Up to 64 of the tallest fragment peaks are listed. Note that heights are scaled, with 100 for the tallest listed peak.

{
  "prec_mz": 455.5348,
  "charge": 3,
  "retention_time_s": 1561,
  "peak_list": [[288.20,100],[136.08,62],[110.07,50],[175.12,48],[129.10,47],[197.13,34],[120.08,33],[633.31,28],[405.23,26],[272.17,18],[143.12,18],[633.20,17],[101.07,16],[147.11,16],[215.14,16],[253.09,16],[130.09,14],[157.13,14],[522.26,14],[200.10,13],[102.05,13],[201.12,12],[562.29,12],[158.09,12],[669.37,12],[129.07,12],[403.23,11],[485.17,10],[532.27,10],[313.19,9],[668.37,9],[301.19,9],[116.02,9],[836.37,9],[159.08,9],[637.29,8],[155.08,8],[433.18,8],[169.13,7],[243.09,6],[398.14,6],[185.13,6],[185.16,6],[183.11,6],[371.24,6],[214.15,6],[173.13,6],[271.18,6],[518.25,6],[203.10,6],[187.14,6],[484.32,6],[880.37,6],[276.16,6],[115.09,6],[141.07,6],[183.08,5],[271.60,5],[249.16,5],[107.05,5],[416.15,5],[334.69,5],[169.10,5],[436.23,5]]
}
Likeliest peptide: HDYC(+57.02)GVTEDLR
Match confidence: moderate
Other contenders: HDYC(+57.02)GVTEDIR [very weak]
The I/L forms fit the peaks equally well.
Measured neutral mass: 1363.583 Da
What each peak is for the leading candidate: 288.20 [y2] | 136.08 [imm(Y)] | 110.07 [imm(H)] | 175.12 [y1] | 633.31 [y5] | 633.20 [b5] | 253.09 [b2] | 102.05 [imm(E)] | 158.09 [y1-NH3] | 403.23 [y3] | 532.27 [y4] | 398.14 [b3-H2O] | 271.18 [y2-NH3] | 416.15 [b3]

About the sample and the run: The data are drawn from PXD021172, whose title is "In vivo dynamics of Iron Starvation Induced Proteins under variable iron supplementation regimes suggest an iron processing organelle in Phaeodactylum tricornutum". This one is from Phaeodactylum tricornutum. The peptides result from digestion with trypsin. Instrument for these spectra: Q Exactive Plus.